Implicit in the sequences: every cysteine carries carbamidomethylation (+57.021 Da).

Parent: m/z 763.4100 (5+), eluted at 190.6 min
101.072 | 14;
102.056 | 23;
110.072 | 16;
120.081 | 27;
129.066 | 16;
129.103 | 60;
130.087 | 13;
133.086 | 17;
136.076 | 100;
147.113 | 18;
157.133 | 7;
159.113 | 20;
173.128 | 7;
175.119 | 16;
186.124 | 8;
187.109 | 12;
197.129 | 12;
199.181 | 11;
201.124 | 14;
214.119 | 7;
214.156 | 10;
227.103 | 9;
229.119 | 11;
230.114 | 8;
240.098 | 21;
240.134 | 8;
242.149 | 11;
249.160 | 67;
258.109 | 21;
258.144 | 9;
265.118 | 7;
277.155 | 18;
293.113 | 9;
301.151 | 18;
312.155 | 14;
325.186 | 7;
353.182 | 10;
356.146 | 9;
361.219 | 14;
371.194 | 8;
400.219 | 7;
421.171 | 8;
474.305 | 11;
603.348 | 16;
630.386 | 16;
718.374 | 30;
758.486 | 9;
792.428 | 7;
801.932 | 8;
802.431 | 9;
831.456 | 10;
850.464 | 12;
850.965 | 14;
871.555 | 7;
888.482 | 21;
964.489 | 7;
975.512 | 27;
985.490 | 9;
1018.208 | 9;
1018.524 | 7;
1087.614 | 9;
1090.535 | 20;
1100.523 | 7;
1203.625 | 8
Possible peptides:
1) LYEQILAENEKLKAQLHDTNMELTDLKLQLEK with an M+1 precursor - fairly high, 90%
Theoretical neutral mass: 3811.0077 Da
Bond coverage: 9 of 31
From protein: Protein phosphatase 1 regulatory subunit 12A (PPP1R12A, O14974)
Location: 935-966
Species: Homo sapiens
Residues whose order the peaks leave open: L1-Y2, E3-L6, E8-L16, H17-L23, T24-D25, L28-E31
Marked peaks:
m/z 101.072: imm. Q
m/z 102.056: imm. E
m/z 110.072: imm. H
m/z 129.103: y1-H2O+
m/z 130.087: y1-NH3+
m/z 136.076: imm. Y
m/z 147.113: y1+
m/z 249.160: a2+
m/z 258.144: y2-H2O+
m/z 277.155: b2+
m/z 353.182: int(EQI-H2O)
m/z 371.194: int(EQI)
m/z 421.171: int(YEQ)
m/z 630.386: y5+
m/z 758.486: y6+
m/z 831.456: b7+
m/z 871.555: y7+
m/z 964.489: y16++
m/z 1018.208: y26+++
m/z 1087.614: y9+

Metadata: This sample is of Homo sapiens origin. The sample: material: peripheral blood mononuclear cells; treatment: inflammatory stimulation plus dexamethasone; extract: nuclear proteins; method: Q Exactive LC-MS/MS. Enzyme used for proteolysis: trypsin. MS/MS fragmentation: HCD.